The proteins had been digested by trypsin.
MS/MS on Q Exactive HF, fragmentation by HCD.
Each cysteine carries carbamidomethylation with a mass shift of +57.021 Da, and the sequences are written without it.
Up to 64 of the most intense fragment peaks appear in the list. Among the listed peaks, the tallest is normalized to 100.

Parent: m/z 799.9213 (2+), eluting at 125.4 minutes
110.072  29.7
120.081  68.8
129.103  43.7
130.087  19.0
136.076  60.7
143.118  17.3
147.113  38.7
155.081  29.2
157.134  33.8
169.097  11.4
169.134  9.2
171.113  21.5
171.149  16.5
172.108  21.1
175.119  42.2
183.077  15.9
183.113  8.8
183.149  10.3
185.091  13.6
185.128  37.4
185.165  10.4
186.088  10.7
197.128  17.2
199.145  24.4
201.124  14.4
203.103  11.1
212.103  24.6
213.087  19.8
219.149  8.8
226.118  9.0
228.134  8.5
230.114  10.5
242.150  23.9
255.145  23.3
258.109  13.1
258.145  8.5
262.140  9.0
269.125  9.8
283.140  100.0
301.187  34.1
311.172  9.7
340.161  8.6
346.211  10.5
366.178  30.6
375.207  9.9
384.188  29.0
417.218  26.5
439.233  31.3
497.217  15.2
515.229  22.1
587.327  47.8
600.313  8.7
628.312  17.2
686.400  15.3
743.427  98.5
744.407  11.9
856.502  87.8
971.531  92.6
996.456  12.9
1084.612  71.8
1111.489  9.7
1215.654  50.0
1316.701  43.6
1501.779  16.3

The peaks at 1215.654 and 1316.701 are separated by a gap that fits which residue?
Taking the difference yields 101.047, in agreement with threonine (T), residue mass 101.048.

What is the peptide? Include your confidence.
PGQTMLDIGVGIGGGAR
Estimated probability: 99%

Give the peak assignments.
* 143.118 = internal IG-CO
* 155.081 = b2
* 171.113 = internal IG
* 175.119 = y1
* 186.088 = internal GQ
* 212.103 = internal QT-H2O
* 228.134 = internal GIG
* 230.114 = internal QT
* 255.145 = a3
* 283.140 = b3
* 366.178 = b4-H2O
* 384.188 = b4
* 417.218 = y5
* 497.217 = b5-H2O
* 515.229 = b5
* 587.327 = y7
* 628.312 = b6
* 686.400 = y8
* 856.502 = y10
* 971.531 = y11
* 1084.612 = y12
* 1215.654 = y13
* 1316.701 = y14
* 1501.779 = y16

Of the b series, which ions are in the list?
b2, b3, b4, b5 and b6.

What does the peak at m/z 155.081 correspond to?
The peak at m/z 155.081 is the ion b2, which here means the first 2 residues (PG), charge 1+.